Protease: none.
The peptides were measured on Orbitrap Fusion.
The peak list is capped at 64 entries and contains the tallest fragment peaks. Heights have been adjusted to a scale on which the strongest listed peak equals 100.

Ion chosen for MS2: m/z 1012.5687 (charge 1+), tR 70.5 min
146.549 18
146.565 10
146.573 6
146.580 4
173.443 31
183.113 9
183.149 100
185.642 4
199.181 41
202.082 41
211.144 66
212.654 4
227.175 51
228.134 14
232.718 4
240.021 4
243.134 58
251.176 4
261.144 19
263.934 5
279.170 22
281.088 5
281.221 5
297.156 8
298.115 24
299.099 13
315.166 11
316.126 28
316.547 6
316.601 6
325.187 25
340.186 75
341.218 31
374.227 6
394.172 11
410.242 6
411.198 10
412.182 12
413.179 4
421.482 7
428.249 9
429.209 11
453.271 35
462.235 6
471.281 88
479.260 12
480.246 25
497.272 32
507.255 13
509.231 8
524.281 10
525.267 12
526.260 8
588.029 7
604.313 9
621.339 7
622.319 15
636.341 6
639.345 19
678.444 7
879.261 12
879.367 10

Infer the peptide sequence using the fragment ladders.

The precursor's neutral mass is 1011.561 Da, given m/z 1012.5687 and charge 1+.

y ions, from the C-terminus, starting at water plus a proton (19.018):
y2 261.144: +242.126 = a gap consistent with E + L/I, or K + N
y3 374.227: +113.083 = L/I
y4 471.281: +97.054 = P
Step from the final y ion to the whole peptide (MH+): 541.29 = a gap, left open

b ions: N-terminus first, starting mass one proton (1.007):
b2 227.175: +226.168 = possibly L/I + L/I
b3 341.218: +114.043 = N
b4 428.249: +87.031 = S
b6 639.345: +211.096 = a gap consistent with N + P
Between the last b ion and the whole peptide (MH+ - H2O): 355.21 = a gap, left open

From b 428.249, y 471.281 and the neutral mass: 114.05 = N

The steps fix <226.168>NSNPL<242.126>, where a mass stands for residues that they leave open. Leu and Ile weigh the same, so both are written L.

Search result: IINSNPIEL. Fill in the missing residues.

II weighs 226.168, for the gap of 226.168.
EL weighs 242.127, for the gap of 242.126.
The whole peptide comes to 1011.560 Da, against 1011.561 measured.

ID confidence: 0.99
What each peak is: y2 (261.144), y3 (374.227), y4 (471.281), b2 (227.175), b3 (341.218), b4 (428.249), b6 (639.345), y2-H2O (243.134), y4-H2O (453.271), b4-H2O (410.242), b5-H2O (524.281), b5-NH3 (525.267), b6-H2O (621.339), b6-NH3 (622.319), a2 (199.181), int. INS-H2O (297.156), int. NSN-H2O (298.115), int. INS (315.166), int. NSN (316.126), int. NPI (325.187), int. PIE (340.186), int. NSNP (413.179), int. INSN (429.209)